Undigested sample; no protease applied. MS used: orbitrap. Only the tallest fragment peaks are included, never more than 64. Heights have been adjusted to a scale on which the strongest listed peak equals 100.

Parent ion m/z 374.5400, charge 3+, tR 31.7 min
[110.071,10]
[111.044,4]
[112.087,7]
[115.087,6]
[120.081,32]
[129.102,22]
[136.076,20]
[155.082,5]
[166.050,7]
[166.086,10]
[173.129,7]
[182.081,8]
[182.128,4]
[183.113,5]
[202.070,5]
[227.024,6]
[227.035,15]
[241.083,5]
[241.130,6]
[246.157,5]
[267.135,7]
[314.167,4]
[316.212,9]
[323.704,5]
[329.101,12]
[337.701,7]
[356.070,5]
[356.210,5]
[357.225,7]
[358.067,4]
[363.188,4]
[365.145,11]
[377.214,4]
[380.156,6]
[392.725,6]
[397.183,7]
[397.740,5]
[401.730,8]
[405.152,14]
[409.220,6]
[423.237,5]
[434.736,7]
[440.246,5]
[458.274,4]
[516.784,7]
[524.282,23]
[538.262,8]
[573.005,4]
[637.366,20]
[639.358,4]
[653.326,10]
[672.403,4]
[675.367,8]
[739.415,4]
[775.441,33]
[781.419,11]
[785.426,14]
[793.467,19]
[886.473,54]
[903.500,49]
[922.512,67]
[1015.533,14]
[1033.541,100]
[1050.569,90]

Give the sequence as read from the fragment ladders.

The precursor, m/z 374.5400 with charge state 3+, has neutral mass 1120.598 Da.

Here is the y series, read from the C-terminus and starting from water plus a proton (19.018):
y1 166.086: +147.068 = F
y2 267.135: +101.049 = T
y3 423.237: +156.102 = R
y4 524.282: +101.045 = T
y5 637.366: +113.084 = L/I
y6 793.467: +156.101 = R
y7 922.512: +129.045 = E
y8 1050.569: +128.057 = Q
Delta (MH+ - last y): 71.04 = A

AQERLTRTF is the matched peptide, and its calculated mass is 1120.599 Da. The ladders do not distinguish L from I.

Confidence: 0.99
Labelled peaks:
immonium R-NH3 112.087
immonium F 120.081
y1 166.086
y2 267.135
y3 423.237
y8-H2O²⁺ 516.784
y4 524.282
y5 637.366
y6 793.467
y7 922.512
y8-NH3 1033.541
y8 1050.569